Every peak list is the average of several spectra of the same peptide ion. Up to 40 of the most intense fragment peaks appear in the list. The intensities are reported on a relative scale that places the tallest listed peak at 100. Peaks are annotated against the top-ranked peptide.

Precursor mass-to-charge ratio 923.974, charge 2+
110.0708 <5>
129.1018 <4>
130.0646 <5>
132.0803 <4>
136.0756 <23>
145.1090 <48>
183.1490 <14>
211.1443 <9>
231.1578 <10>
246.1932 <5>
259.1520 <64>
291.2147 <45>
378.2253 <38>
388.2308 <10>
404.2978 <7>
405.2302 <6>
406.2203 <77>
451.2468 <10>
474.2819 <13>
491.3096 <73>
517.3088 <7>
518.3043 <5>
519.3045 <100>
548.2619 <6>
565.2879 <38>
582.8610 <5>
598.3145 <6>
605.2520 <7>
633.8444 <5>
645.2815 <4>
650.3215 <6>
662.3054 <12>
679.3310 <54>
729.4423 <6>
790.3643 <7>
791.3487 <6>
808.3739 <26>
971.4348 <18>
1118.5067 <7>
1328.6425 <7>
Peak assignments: y1 +K(itraq4) = 291.2147, y3 +C(cam)N = 565.2879, y4 +N = 679.3310, y5 +E = 808.3739, y6 +Y = 971.4348, y7 +F = 1118.5067, y9 +PI = 1328.6425, b1 +(itraq4)-N = 259.1520, b2 +F = 406.2203, b3 +I = 519.3045, b5 +PI = 729.4423, y2-NH3 = 388.2308, y3-NH3 = 548.2619, y4-NH3 = 662.3054, y5-H2O = 790.3643, y5-NH3 = 791.3487, a1 = 231.1578, a2 = 378.2253, a3 = 491.3096, internal IP-CO = 183.1490, internal IP = 211.1443, internal PIFYE = 650.3215, imm(Y) = 136.0756, cleaved tag = 145.1090
Peptide: (itraq4)-NFIPIFYENC(cam)NK(itraq4)
How sure: 0.99
Mods: an iTRAQ 4-plex tag on the N-terminus, carbamidomethylation on C10 and an iTRAQ 4-plex tag on K12
Formula: C80[13C]6H127N19[15N]2O22S
Theoretical neutral mass: 1845.9327 Da
Bonds covered: 9 of 11

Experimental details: Organism: Plasmodium falciparum. Dissociation method: HCD.